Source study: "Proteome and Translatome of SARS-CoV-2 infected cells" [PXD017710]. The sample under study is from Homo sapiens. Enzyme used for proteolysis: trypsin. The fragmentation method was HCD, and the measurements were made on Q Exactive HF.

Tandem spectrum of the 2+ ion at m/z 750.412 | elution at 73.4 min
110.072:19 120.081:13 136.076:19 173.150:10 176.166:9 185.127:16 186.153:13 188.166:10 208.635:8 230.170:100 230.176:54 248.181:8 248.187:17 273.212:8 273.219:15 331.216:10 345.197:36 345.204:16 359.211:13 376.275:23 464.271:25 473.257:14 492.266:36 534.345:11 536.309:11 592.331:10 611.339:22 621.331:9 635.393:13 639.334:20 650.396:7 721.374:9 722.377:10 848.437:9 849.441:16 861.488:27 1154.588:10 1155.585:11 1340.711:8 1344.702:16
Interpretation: (tmt)-DFFPETGTK(tmt) [very strong, 99%]
Modified residues: a TMT 6/10/11-plex tag on the N-terminus and a TMT 6/10/11-plex tag on K9; Matched intensity: 46%; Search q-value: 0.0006; Protein match: Tyrosine--tRNA ligase, mitochondrial (YARS2, Q9Y2Z4); Protein's organism: Homo sapiens; Precursor neutral mass: 1498.809 Da; Order not shown by the fragments: P4-E5, G7-T8
Fragment assignments: 120.081 immonium F | 230.170 whole tag | 345.197 b1 | 376.275 y1 | 464.271 a2 | 492.266 b2 | 534.345 y3 | 611.339 a3 | 635.393 y4 | 639.334 b3 | 861.488 y6